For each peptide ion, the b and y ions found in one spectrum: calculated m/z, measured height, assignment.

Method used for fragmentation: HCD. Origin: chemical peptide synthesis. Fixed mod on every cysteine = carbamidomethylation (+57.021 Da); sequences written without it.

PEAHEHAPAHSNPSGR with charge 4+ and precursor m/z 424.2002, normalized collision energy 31
175.119 = 106 <y1>, 208.616 = 265 <y4 2+>, 218.103 = 26 <b4 2+>, 227.103 = 143 <b2>, 232.140 = 45 <y2>, 298.140 = 29 <b3>, 319.172 = 150 <y3>, 351.154 = 387 <b6 2+>,
359.834 = 158 <b10 3+>, 377.520 = 120 <y11 3+>, 377.683 = 280 <y7 2+>, 386.672 = 280 <b7 2+>, 388.844 = 121 <b11 3+>, 413.202 = 84 <y8 2+>, 416.225 = 999 <y4>, 426.859 = 152 <b12 3+>,
435.199 = 201 <b4>, 461.728 = 431 <y9 2+>, 466.220 = 114 <y13 3+>, 470.717 = 306 <b9 2+>, 489.899 = 235 <y14 3+>, 497.247 = 284 <y10 2+>, 507.227 = 89 <b15 3+>, 530.268 = 273 <y5>,
532.914 = 303 <y15 3+>, 539.247 = 76 <b10 2+>, 564.241 = 124 <b5>, 565.776 = 126 <y11 2+>, 582.763 = 78 <b11 2+>, 617.300 = 508 <y6>, 630.297 = 54 <y12 2+>, 639.784 = 44 <b12 2+>,
701.300 = 72 <b6>, 754.359 = 80 <y7>, 772.337 = 118 <b7>, 825.396 = 57 <y8>, 922.449 = 132 <y9>, 940.427 = 76 <b9>, 993.486 = 23 <y10>

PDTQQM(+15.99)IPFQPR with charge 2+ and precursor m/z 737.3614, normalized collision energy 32
175.119 = 32 <y1>, 213.087 = 173 <b2>, 272.172 = 235 <y2>, 314.135 = 110 <b3>, 400.230 = 52 <y3>, 442.193 = 84 <b4>, 516.768 = 7 <y8 2+>, 547.299 = 36 <y4>,
570.252 = 64 <b5>, 631.322 = 3 <y10 2+>, 644.352 = 999 <y5>, 717.287 = 74 <b6>, 757.436 = 194 <y6>, 830.371 = 49 <b7>, 904.471 = 109 <y7>, 927.424 = 2 <b8>,
1032.530 = 109 <y8>, 1074.492 = 3 <b9>, 1160.588 = 25 <y9>, 1202.551 = 3 <b10>, 1261.636 = 19 <y10>, 1376.663 = 22 <y11>

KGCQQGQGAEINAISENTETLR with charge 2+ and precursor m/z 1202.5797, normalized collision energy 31
175.119 = 343 <y1>, 288.203 = 91 <y2>, 389.251 = 238 <y3>, 474.213 = 124 <b4>, 518.293 = 104 <y4>, 602.271 = 180 <b5>, 619.341 = 153 <y5>, 659.293 = 135 <b6>,
733.384 = 283 <y6>, 787.352 = 265 <b7>, 844.373 = 108 <b8>, 862.427 = 278 <y7>, 915.410 = 229 <b9>, 949.458 = 999 <y8>, 1044.453 = 218 <b10>, 1062.543 = 275 <y9>,
1133.580 = 358 <y10>, 1138.532 = 115 <y21 2+>, 1157.537 = 328 <b11>, 1247.623 = 528 <y11>, 1271.580 = 114 <b12>, 1342.617 = 135 <b13>, 1360.707 = 467 <y12>, 1455.701 = 194 <b14>,
1489.749 = 292 <y13>, 1560.786 = 221 <y14>, 1617.808 = 523 <y15>, 1671.776 = 63 <b16>, 1745.866 = 87 <y16>, 1802.888 = 360 <y17>, 1930.947 = 72 <y18>

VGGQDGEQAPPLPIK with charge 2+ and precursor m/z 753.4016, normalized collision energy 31
147.113 = 153 <y1>, 157.097 = 30 <b2>, 260.197 = 49 <y2>, 357.250 = 655 <y3>, 457.204 = 44 <b5>, 567.386 = 81 <y5>, 643.268 = 69 <b7>, 664.439 = 999 <y6>,
735.476 = 237 <y7>, 771.327 = 28 <b8>, 842.364 = 146 <b9>, 863.535 = 131 <y8>, 1036.469 = 44 <b11>, 1049.599 = 183 <y10>, 1149.553 = 87 <b12>, 1164.626 = 73 <y11>,
1359.690 = 29 <b14>

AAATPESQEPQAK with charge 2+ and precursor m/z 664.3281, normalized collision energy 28
143.081 = 142 <b2>, 147.113 = 22 <y1>, 214.119 = 289 <b3>, 218.150 = 29 <y2>, 315.166 = 500 <b4>, 346.208 = 5 <y3>, 394.201 = 15 <y7 2+>, 412.219 = 6 <b5>,
443.261 = 209 <y4>, 458.722 = 2 <y8 2+>, 507.249 = 999 <y9 2+>, 541.262 = 10 <b6>, 557.772 = 303 <y10 2+>, 572.304 = 41 <y5>, 593.291 = 17 <y11 2+>, 628.294 = 5 <b7>,
628.810 = 5 <y12 2+>, 700.362 = 29 <y6>, 756.352 = 6 <b8>, 787.394 = 97 <y7>, 885.395 = 24 <b9>, 916.437 = 47 <y8>, 1013.490 = 941 <y9>, 1110.506 = 4 <b11>,
1114.537 = 55 <y10>, 1181.543 = 5 <b12>, 1185.575 = 25 <y11>

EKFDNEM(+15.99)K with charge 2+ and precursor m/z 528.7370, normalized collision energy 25
147.113 = 37 <y1>, 258.145 = 20 <b2>, 294.148 = 71 <y2>, 405.213 = 35 <b3>, 423.191 = 10 <y3>, 464.216 = 120 <y7 2+>, 520.240 = 999 <b4>, 537.234 = 71 <y4>,
652.261 = 111 <y5>, 763.326 = 25 <b6>, 799.329 = 417 <y6>, 910.361 = 29 <b7>

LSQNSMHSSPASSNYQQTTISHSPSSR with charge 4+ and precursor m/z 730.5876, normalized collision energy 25
175.119 = 37 <y1>, 201.123 = 293 <b2>, 335.667 = 37 <y6 2+>, 435.725 = 36 <y8 2+>, 443.557 = 41 <y12 3+>, 446.236 = 175 <y4>, 486.249 = 64 <y9 2+>, 486.714 = 108 <b9 2+>,
497.911 = 78 <y13 3+>, 533.268 = 182 <y5>, 535.240 = 38 <b10 2+>, 535.925 = 38 <y14 3+>, 536.773 = 144 <y10 2+>, 564.936 = 94 <y15 3+>, 570.759 = 129 <b11 2+>, 593.947 = 65 <y16 3+>,
600.802 = 191 <y11 2+>, 614.275 = 87 <b12 2+>, 649.977 = 779 <y18 3+>, 657.791 = 45 <b13 2+>, 664.831 = 369 <y12 2+>, 670.327 = 150 <y6>, 678.987 = 62 <y19 3+>, 714.812 = 105 <b14 2+>,
746.363 = 501 <y13 2+>, 753.684 = 64 <y21 3+>, 757.359 = 258 <y7>, 796.344 = 98 <b15 2+>, 796.361 = 98 <b22 3+>, 797.365 = 45 <y22 3+>, 798.356 = 59 <b7>, 803.384 = 386 <y14 2+>,
826.375 = 192 <y23 3+>, 846.900 = 339 <y15 2+>, 864.389 = 500 <y24 3+>, 870.443 = 95 <y8>, 890.416 = 586 <y16 2+>, 907.076 = 527 <y25 3+>, 924.402 = 188 <b17 2+>, 925.935 = 210 <y17 2+>,
936.086 = 999 <y26 3+>, 972.420 = 318 <b9>, 974.461 = 499 <y18 2+>, 1017.977 = 63 <y19 2+>, 1061.493 = 104 <y20 2+>, 1140.510 = 86 <b11>, 1200.597 = 58 <y11>

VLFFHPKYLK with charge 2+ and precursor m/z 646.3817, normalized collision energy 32
147.113 = 373 <y1>, 213.160 = 637 <b2>, 260.197 = 172 <y2>, 360.228 = 273 <b3>, 371.208 = 22 <b6 2+>, 393.237 = 163 <y6 2+>, 423.260 = 161 <y3>, 466.771 = 146 <y7 2+>,
507.297 = 26 <b4>, 516.787 = 22 <b8 2+>, 540.305 = 509 <y8 2+>, 551.355 = 99 <y4>, 596.847 = 324 <y9 2+>, 644.355 = 194 <b5>, 648.408 = 999 <y5>, 741.408 = 16 <b6>,
785.467 = 309 <y6>, 869.503 = 30 <b7>, 932.535 = 293 <y7>, 1032.567 = 50 <b8>, 1079.604 = 510 <y8>, 1145.651 = 119 <b9>, 1192.688 = 39 <y9>

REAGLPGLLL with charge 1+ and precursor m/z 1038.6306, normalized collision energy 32
132.102 = 41 <y1>, 286.151 = 251 <b2>, 357.188 = 109 <b3>, 414.210 = 197 <b4>, 512.344 = 999 <y5>, 527.294 = 647 <b5>, 625.428 = 61 <y6>, 681.368 = 124 <b7>,
794.452 = 274 <b8>, 907.536 = 559 <b9>

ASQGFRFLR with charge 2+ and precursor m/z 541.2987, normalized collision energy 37
159.076 = 193 <b2>, 175.119 = 999 <y1>, 288.203 = 151 <y2>, 296.190 = 17 <y4 2+>, 324.167 = 7 <b6 2+>, 369.724 = 32 <y5 2+>, 398.235 = 92 <y6 2+>, 435.271 = 337 <y3>,
462.264 = 123 <y7 2+>, 505.780 = 187 <y8 2+>, 591.373 = 13 <y4>, 647.326 = 174 <b6>, 738.441 = 14 <y5>, 794.394 = 140 <b7>, 907.478 = 269 <b8>, 923.521 = 16 <y7>

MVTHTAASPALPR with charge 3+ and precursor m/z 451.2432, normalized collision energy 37
175.119 = 356 <y1>, 231.116 = 66 <b2>, 235.115 = 16 <b4 2+>, 272.172 = 460 <y2>, 277.176 = 445 <y5 2+>, 285.639 = 28 <b5 2+>, 321.157 = 28 <b6 2+>, 332.164 = 18 <b3>,
385.256 = 368 <y3>, 456.293 = 999 <y4>, 469.223 = 92 <b4>, 510.783 = 24 <y10 2+>, 553.346 = 885 <y5>, 570.270 = 117 <b5>, 640.378 = 139 <y6>, 711.415 = 117 <y7>,
712.345 = 95 <b7>, 782.452 = 117 <y8>, 799.377 = 50 <b8>, 883.500 = 184 <y9>

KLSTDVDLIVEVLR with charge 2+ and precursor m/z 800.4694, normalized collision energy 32
175.119 = 181 <y1>, 242.186 = 171 <b2>, 288.203 = 38 <y2>, 329.218 = 33 <b3>, 387.271 = 98 <y3>, 516.314 = 80 <y4>, 545.293 = 117 <b5>, 615.382 = 216 <y5>,
644.361 = 78 <b6>, 728.466 = 175 <y6>, 759.388 = 99 <b7>, 841.551 = 360 <y7>, 872.472 = 31 <b8>, 956.578 = 452 <y8>, 985.556 = 31 <b9>, 1055.646 = 362 <y9>,
1170.673 = 239 <y10>, 1213.667 = 29 <b11>, 1271.721 = 270 <y11>, 1358.753 = 999 <y12>, 1471.837 = 323 <y13>

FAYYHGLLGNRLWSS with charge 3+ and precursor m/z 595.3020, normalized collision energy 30
106.050 = 209 <y1>, 193.082 = 281 <y2>, 219.113 = 377 <b2>, 341.653 = 19 <b5 2+>, 370.164 = 45 <b6 2+>, 379.161 = 43 <y3>, 382.176 = 96 <b3>, 426.706 = 28 <b7 2+>,
545.239 = 14 <b4>, 620.333 = 542 <y11 2+>, 646.830 = 182 <b11 2+>, 648.346 = 46 <y5>, 682.298 = 50 <b5>, 701.865 = 127 <y12 2+>, 703.372 = 205 <b12 2+>, 739.320 = 74 <b6>,
762.389 = 92 <y6>, 783.397 = 574 <y13 2+>, 796.412 = 127 <b13 2+>, 818.915 = 529 <y14 2+>, 819.411 = 999 <y7>, 839.928 = 97 <b14 2+>, 852.404 = 123 <b7>, 932.495 = 263 <y8>,
965.488 = 33 <b8>, 1045.579 = 82 <y9>, 1102.600 = 326 <y10>, 1239.659 = 70 <y11>